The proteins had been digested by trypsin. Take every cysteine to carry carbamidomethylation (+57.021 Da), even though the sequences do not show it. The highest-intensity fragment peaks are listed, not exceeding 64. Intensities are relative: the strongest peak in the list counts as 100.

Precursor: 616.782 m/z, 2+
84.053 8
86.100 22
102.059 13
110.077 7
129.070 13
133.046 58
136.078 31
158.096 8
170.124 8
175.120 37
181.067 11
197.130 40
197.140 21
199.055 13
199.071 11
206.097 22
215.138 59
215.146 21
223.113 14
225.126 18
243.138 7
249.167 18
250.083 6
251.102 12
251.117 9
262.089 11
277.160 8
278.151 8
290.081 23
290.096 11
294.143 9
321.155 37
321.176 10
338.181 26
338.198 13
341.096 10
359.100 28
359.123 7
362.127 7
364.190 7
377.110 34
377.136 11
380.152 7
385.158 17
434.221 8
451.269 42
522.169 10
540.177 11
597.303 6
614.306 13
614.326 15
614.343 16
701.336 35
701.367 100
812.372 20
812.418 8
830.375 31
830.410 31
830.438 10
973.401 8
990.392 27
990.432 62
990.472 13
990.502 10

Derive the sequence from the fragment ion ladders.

With m/z 616.782 and charge 2+, the precursor has a neutral mass of 1231.549 Da.

y ladder (C-terminus first), start = water + proton (19.018):
y1 175.120: +156.102 = R
y2 338.181: +163.061 = Y
y3 451.269: +113.088 = L/I
y4 614.326: +163.057 = Y
y5 701.367: +87.041 = S
y6 830.410: +129.043 = E
y7 990.432: +160.022 = C(+57.02)
Delta (MH+ - last y): 242.12 = possibly E + L/I, or K + N (order not shown)

Reading, N- to C-terminus: <242.12>CESYLYR (unresolved stretches are given as masses). Read L as L or I.

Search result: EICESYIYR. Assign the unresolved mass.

- EI: calculated 242.127, observed 242.12
The peptide's calculated mass is 1231.554 Da.

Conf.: 0.99
Interpreted peaks:
* 136.078 = Imm-Y
* 175.120 = y1
* 215.138 = a2
* 225.126 = b2-H2O
* 243.138 = b2
* 321.155 = y2-NH3
* 338.181 = y2
* 364.190 = internal SYI
* 385.158 = b3-H2O
* 451.269 = y3
* 540.177 = internal CESY
* 597.303 = y4-NH3
* 614.326 = y4
* 701.367 = y5
* 830.410 = y6
* 973.401 = y7-NH3
* 990.432 = y7